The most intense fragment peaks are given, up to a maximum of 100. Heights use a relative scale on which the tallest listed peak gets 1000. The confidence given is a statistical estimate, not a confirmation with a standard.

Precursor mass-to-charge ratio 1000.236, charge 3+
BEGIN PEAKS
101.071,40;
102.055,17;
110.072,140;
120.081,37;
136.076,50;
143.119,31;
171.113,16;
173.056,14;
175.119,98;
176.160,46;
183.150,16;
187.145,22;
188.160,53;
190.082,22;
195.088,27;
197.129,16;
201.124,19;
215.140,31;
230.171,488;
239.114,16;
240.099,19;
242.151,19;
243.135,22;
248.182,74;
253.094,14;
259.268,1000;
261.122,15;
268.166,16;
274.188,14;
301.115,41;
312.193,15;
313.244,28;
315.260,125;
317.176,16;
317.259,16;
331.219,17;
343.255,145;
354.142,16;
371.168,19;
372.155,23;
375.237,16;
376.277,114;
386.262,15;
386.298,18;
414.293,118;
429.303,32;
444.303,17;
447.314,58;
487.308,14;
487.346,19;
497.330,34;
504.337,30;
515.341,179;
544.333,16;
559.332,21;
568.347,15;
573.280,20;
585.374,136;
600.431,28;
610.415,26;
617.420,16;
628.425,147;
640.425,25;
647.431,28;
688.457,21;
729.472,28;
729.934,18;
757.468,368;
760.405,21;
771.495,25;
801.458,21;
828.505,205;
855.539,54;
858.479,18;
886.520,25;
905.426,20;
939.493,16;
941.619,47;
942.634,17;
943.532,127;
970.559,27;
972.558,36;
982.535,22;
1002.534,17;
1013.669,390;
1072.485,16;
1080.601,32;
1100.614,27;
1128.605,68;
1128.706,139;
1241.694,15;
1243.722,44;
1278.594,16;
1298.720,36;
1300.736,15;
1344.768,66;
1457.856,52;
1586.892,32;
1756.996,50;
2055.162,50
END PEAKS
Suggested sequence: (+229.16)-IATLEAN(+0.98)GQLGIELTDDAK(+229.16)PLTVR at M+1
Estimated confidence: probable
Monoisotopic mass: 2996.6800 Da | Explained intensity: 60% | Bonds covered: 21 of 23 | Measured neutral mass: 2997.686 Da (M+1 peak)
Peak annotations:
101.071: immonium Q
102.055: immonium E
143.119: internal LG-28
171.113: internal LG
173.056: internal N(+0.98)G
175.119: y1
187.145: internal TL-28
197.129: internal TL-18
201.124: internal TV
215.140: internal TL
230.171: intact tag
242.151: internal QL
243.135: internal LE
274.188: y2
301.115: internal N(+0.98)GQ
312.193: internal PLT
315.260: a1
343.255: b1
372.155: internal AN(+0.98)GQ
375.237: y3
386.298: a2
414.293: b2
429.303: internal AK(+229.16)
487.346: a3
497.330: b3-18
515.341: b3
544.333: internal DAK(+229.16)
568.347: y5-17
585.374: y5
600.431: a4
610.415: b4-18
628.425: b4
729.472: a5
757.468: b5
828.505: b6
942.634: y6
943.532: b7
982.535: b8-18
1013.669: y7
1100.614: a9
1128.605: b9
1128.706: y8
1241.694: b10
1243.722: y9
1298.720: b11
1344.768: y10
1457.856: y11
1586.892: y12
1756.996: y14
2055.162: y17

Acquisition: The material is from Bacillus subtilis PY79. Sample conditions: strain: PY79; material: mature spores; extract: high pH reversed-phase peptide fraction; fraction: 4. Proteins were cut into peptides with trypsin. These spectra were measured on Orbitrap Fusion.